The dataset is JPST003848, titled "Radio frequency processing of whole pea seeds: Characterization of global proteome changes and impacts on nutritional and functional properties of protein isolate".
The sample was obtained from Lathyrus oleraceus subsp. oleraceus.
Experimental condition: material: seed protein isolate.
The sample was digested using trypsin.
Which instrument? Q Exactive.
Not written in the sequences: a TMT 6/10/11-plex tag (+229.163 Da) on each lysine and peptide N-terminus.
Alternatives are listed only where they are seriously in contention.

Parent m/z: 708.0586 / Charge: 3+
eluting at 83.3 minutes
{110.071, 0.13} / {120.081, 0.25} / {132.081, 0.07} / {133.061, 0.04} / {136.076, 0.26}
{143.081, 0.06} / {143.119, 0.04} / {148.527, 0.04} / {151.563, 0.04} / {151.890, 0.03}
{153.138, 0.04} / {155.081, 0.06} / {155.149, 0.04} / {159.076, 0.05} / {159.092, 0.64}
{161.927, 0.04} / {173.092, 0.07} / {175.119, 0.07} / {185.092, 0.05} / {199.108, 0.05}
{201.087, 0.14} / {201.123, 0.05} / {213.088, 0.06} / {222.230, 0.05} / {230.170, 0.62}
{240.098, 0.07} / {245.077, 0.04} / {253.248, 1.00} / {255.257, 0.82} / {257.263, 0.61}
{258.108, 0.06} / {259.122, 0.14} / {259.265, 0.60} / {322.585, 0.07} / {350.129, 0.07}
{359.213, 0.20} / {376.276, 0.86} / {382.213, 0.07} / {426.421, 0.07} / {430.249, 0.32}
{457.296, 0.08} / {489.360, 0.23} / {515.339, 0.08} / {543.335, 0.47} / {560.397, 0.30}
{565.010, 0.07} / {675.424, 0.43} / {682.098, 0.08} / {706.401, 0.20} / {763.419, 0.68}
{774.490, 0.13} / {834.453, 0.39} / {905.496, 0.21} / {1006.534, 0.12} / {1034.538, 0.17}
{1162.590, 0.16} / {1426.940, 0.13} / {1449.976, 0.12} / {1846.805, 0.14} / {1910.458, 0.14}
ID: EALYGAAEQWVDALK
Posterior probability: 99%
Calculated mass: 2121.1512 Da
Mass error: +1.3 ppm
Share of listed intensity explained: 56%
Backbone bonds with an ion: 14 of 14
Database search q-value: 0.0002
Observed mass: 2121.154 Da
Stretches of unproven order: none
Marked peaks: Imm-Y at 136.08, int(AA) at 143.08, Imm-W at 159.09, int(AE-CO) at 173.09, int(AE) at 201.09, whole tag at 230.17, int(EQ-H2O) at 240.10, int(EQ) at 258.11, b1 at 359.21, y1 at 376.28, b2 at 430.25, y2 at 489.36, a3 at 515.34, b3 at 543.34, y3 at 560.40, y4 at 675.42, b4 at 706.40, b5 at 763.42, y5 at 774.49, b6 at 834.45, b7 at 905.50, a8 at 1006.53, b8 at 1034.54, b9 at 1162.59